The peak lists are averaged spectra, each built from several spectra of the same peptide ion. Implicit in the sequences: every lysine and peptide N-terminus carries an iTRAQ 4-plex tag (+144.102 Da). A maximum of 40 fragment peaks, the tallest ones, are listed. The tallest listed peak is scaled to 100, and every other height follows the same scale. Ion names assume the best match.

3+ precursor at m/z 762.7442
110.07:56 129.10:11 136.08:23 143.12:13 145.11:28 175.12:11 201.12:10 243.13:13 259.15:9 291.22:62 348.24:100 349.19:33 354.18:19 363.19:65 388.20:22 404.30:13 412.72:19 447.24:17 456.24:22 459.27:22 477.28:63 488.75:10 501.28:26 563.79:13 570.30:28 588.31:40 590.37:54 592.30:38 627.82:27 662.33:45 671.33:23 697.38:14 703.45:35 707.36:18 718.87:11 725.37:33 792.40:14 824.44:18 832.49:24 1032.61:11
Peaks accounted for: 110.07 [imm(H)], 145.11 [cleaved tag], 201.12 [int IS], 243.13 [int EI], 259.15 [b(1)], 291.22 [y(1)], 348.24 [y(2)], 354.18 [b(5)-H2O++], 363.19 [b(5)++], 388.20 [b(2)], 412.72 [b(6)++], 447.24 [b(7)-H2O++], 456.24 [b(7)++], 459.27 [y(3)-H2O], 477.28 [y(3)], 501.28 [b(3)], 563.79 [b(10)++], 570.30 [b(4)-H2O], 588.31 [b(4)], 590.37 [y(4)], 592.30 [b(11)++], 627.82 [b(12)++], 662.33 [b(13)-H2O++], 671.33 [b(13)++], 697.38 [a(5)], 703.45 [y(5)], 707.36 [b(5)-H2O], 718.87 [b(14)-H2O++], 725.37 [b(5)], 792.40 [b(15)++], 824.44 [b(6)], 832.49 [y(6)], 1032.61 [y(8)]
Peptide: NEISHVSTGGGASLELLEGK
Confidence in the match: very high, 99%
Not ruled out: none found
Formula: C92[13C]6H164N26[15N]2O34
Monoisotopic mass: 2285.2107 Da
Intensity explained: 90%
Backbone bonds with an ion: 17 of 19
Residues the ladder does not order: T8-G10

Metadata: Source species: Plasmodium falciparum. The experiment used HCD for fragmentation.